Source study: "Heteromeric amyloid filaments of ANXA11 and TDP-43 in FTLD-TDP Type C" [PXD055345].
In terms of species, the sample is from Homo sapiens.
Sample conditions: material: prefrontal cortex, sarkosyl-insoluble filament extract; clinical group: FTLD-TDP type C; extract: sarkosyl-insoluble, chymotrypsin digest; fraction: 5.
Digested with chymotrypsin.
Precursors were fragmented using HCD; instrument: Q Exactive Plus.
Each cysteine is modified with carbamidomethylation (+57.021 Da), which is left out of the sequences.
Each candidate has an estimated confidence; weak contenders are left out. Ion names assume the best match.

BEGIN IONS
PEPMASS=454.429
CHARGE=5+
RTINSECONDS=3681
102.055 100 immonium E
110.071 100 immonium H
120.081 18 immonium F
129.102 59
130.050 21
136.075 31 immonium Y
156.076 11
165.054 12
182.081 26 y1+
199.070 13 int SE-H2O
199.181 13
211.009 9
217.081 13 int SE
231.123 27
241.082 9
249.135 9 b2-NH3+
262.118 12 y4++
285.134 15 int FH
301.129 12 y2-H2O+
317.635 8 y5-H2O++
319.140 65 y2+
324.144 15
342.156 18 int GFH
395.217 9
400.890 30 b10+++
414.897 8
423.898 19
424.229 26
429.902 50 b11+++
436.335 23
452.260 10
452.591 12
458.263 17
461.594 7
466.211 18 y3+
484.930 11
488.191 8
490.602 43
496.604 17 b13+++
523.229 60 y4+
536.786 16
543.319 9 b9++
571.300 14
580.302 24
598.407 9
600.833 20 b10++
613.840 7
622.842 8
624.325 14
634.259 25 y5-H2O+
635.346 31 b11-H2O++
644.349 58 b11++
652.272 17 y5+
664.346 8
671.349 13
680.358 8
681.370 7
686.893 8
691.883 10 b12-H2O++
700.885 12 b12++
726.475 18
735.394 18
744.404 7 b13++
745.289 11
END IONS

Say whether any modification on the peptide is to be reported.
No modification to report.

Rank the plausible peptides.
KHSNIVRLHDSISEEGFHY (confidence 0.99)

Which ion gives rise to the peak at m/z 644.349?
The peak at m/z 644.349 is assigned to b11++, which represents the first 11 residues (KHSNIVRLHDS), charge 2+.

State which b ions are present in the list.
b9, b10, b11, b12 and b13.

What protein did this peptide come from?
Calcium/calmodulin-dependent protein kinase type II subunit beta (CAMK2B, Q13554), residues 69 to 87.

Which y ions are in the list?
y1, y2, y3, y4 and y5.